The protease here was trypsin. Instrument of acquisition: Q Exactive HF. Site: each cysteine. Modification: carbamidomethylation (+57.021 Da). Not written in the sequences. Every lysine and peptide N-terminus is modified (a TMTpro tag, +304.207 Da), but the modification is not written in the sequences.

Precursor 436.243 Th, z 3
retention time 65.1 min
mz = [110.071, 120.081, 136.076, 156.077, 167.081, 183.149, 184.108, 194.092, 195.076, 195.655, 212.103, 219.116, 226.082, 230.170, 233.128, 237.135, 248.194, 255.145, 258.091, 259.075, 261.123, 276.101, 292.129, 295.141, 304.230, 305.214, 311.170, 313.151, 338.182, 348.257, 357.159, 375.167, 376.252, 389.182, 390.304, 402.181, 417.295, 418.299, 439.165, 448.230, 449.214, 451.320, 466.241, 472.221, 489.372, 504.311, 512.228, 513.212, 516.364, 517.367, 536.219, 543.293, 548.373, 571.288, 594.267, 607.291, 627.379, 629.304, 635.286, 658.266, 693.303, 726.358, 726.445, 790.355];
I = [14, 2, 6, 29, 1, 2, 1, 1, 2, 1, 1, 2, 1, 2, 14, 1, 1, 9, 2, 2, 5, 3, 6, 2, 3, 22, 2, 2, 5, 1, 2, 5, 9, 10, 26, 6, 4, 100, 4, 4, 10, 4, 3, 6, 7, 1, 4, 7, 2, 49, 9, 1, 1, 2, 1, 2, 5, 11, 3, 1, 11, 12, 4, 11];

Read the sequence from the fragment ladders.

Converting the precursor at m/z 436.243 (3+) to neutral mass gives 1305.707 Da.

y series, reading in from the C-terminus, initial value water plus a proton (19.018):
y1 156.077: +137.059 = H
y2 255.145: +99.068 = V
y3 402.181: +147.036 = M(+15.99)
y5 693.303: +291.122 = a gap that could be Q + Y
y6 790.355: +97.052 = P
From the last y ion up to MH+: 516.36 = a gap that could be L/I + V, after taking off the terminal +304.21

b ladder as read from the N-terminus, with a proton (1.007) as the base:
b1 418.299: +417.292 = L/I with the terminal +304.21
b2 517.367: +99.068 = V

Result: LVP[291.122]M(+15.99)VH, incomplete where a mass is shown. Each L may be isoleucine.

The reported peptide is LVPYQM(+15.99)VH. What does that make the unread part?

YQ accounts for the 291.122 gap (calc. 291.122).
The whole peptide comes to 1305.708 Da, against 1305.707 measured.

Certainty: high
Peak labels: 156.08 is y1, 255.15 is y2, 402.18 is y3, 693.30 is y5, 790.36 is y6, 418.30 is b1, 517.37 is b2, 237.14 is y2-H2O, 338.18 is y3-CH4SO, 466.24 is y4-CH4SO, 512.23 is y4-H2O, 513.21 is y4-NH3, 629.30 is y5-CH4SO, 726.36 is y6-CH4SO, 390.30 is a1, 489.37 is a2, 233.13 is internal PY-CO, 261.12 is internal PY, 276.10 is internal QM(+15.99), 292.13 is internal YQ, 375.17 is internal QM(+15.99)V, 389.18 is internal PYQ, 439.17 is internal YQM(+15.99), 536.22 is internal PYQM(+15.99), 635.29 is internal PYQM(+15.99)V, 110.07 is imm(H), 136.08 is imm(Y), 305.21 is cleaved tag